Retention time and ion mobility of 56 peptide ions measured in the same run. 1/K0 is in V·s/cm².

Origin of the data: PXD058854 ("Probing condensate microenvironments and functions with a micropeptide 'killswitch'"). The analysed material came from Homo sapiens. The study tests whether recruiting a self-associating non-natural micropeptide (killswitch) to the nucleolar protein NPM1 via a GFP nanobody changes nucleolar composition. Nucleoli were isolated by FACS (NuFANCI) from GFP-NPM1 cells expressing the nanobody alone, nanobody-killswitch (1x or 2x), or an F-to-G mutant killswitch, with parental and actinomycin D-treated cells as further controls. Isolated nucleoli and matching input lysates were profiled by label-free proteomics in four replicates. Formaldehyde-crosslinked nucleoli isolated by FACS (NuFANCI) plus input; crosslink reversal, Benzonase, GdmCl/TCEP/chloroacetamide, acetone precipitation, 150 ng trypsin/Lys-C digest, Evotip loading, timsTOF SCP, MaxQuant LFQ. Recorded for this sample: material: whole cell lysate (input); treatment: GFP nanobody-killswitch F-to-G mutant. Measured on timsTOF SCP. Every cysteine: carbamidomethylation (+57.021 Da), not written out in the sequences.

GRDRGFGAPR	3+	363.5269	11.4	0.744
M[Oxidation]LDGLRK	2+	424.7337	17.1	0.780
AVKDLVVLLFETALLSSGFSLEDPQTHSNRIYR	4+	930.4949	64.0	1.101
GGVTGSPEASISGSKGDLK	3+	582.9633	20.7	0.887
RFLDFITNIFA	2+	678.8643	63.0	0.971
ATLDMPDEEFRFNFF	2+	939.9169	60.1	1.120
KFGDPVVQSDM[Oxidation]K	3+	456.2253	22.9	0.774
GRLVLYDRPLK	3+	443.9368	25.1	0.764
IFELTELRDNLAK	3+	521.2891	42.5	0.845
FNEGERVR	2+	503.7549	11.8	0.851
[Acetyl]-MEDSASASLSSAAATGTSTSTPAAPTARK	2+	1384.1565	31.8	1.423
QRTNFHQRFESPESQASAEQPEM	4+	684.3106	23.6	0.818
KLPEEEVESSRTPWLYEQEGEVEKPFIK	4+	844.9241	39.8	1.048
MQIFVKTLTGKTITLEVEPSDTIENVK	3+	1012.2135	51.2	1.126
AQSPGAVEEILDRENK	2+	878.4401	32.6	1.128
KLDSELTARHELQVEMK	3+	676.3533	27.1	0.918
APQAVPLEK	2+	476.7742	19.4	0.837
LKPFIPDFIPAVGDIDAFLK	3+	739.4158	63.1	0.946
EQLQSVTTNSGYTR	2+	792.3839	20.2	1.052
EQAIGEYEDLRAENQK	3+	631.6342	24.0	0.898
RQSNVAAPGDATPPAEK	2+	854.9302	14.5	1.077
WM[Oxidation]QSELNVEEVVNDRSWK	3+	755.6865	41.5	0.996
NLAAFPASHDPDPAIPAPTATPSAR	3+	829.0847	37.3	0.971
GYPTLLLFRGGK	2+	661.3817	42.2	0.991
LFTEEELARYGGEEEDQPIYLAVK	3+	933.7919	46.2	1.025
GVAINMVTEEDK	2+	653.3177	29.2	0.950
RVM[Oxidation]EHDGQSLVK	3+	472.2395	11.8	0.789
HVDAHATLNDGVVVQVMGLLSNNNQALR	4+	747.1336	56.7	1.038
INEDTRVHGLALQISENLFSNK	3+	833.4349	46.4	0.981
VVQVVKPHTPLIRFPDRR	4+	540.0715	30.1	0.875
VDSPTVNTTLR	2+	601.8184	22.9	0.906
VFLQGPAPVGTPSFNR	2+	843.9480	40.5	1.082
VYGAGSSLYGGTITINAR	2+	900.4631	37.5	1.127
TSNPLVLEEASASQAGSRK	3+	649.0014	28.4	0.947
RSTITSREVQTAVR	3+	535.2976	15.5	0.857
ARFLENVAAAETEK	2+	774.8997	27.5	1.026
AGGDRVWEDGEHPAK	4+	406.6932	15.0	0.712
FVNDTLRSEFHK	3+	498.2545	24.6	0.786
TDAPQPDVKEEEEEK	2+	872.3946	14.6	1.077
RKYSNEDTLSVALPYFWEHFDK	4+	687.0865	50.6	0.965
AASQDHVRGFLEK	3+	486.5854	18.8	0.800
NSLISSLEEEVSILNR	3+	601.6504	61.2	0.864
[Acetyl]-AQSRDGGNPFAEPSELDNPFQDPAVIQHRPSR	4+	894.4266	42.5	1.024
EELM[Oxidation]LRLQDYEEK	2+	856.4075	34.1	1.116
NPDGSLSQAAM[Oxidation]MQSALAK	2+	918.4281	33.0	1.118
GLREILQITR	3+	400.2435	37.2	0.759
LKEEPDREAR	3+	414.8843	10.8	0.771
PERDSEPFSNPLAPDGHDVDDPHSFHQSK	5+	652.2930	29.2	0.949
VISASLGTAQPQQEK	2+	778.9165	22.7	1.031
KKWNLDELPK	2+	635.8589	26.3	0.971
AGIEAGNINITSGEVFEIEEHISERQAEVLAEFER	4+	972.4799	60.7	1.077
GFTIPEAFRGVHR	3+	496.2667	35.9	0.775
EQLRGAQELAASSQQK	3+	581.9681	18.1	0.884
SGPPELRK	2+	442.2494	12.5	0.783
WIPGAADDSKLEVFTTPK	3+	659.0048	41.3	0.957
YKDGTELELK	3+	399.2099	20.2	0.749